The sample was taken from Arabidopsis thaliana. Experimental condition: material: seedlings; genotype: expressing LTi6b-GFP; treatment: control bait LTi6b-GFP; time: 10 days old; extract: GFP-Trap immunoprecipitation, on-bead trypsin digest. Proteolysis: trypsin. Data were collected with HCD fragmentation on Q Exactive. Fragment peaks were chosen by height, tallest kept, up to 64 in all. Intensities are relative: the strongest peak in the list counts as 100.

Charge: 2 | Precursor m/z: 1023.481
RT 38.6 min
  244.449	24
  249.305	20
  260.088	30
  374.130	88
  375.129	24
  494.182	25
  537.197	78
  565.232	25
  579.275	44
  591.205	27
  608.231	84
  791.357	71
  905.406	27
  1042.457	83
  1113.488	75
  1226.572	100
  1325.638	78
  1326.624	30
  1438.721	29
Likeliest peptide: [Carbamyl]-ASGDYAIVIAHNPDSDTTR, 0.85
Formula: C85H132N26O33 | Calculated mass: 2044.9450 Da | Intensity explained: 82% | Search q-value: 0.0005 | Protein: Large ribosomal subunit protein uL2z (RPL8A, P46286) | Location: 129-147 | Measured neutral mass: 2044.947 Da | Stretches of unproven order: A1-D4, P13-D14, S15-R19
Annotated peaks: y11 1226.572, b4 374.130, b6 608.231, y9 1042.457, b5 537.197, y12 1325.638, y10 1113.488, y7 791.357, y5 579.275, internal SGD 260.088, y13 1438.721, y8 905.406